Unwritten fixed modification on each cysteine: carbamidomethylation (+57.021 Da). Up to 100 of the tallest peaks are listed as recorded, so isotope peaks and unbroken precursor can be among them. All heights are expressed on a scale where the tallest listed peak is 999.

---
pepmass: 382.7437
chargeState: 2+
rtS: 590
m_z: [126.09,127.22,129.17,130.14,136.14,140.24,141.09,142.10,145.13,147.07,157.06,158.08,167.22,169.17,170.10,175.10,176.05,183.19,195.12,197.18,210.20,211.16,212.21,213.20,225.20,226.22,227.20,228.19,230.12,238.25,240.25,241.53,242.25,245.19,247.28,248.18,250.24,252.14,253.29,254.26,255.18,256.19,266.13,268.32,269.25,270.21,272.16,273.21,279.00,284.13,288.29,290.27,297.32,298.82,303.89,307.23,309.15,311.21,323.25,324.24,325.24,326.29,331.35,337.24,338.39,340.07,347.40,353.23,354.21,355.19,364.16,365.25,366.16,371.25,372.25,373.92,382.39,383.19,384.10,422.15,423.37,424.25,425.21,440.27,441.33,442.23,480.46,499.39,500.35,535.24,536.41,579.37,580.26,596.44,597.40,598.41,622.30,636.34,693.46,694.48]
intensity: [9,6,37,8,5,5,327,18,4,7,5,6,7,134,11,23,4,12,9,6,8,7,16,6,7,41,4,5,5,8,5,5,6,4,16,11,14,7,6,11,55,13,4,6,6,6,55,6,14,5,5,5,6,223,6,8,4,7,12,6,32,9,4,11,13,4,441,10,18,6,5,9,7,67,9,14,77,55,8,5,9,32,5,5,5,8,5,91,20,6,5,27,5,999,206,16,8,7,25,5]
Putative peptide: APPKVPR, confident
Mods: none
Intensity explained: 76%
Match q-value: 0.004
Protein's organism: Sus scrofa
Measured neutral mass: 763.473 Da
Residues whose order the peaks leave open: none
Interpreted peaks:
mz,ion
175.10,y1
272.16,y2
371.25,y3
499.39,y4
596.44,y5
298.82,y5²⁺
693.46,y6
347.40,y6²⁺
169.17,b2
255.18,y2-NH3
579.37,y5-NH3
141.09,a2
372.25,y3 13C
500.35,y4 13C
580.26,y5-NH3 13C
597.40,y5 13C
694.48,y6 13C

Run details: Sample origin: Sus scrofa domesticus. The study asks which proteins in seminal plasma extracellular vesicles relate to sperm motility in boars. Eight Duroc boars were split into high and low sperm motility groups (four each), and vesicle proteomes were compared by label-free LC-MS/MS alongside whole-transcriptome sequencing. Recorded for this sample: strain: Duroc; material: seminal plasma extracellular vesicles; method: nano-LC C18, Orbitrap Fusion Lumos, positive mode, data-dependent acquisition. Proteolysis was carried out with trypsin. Precursors were fragmented using HCD. Fragment m/z values are accurate only to about 0.5.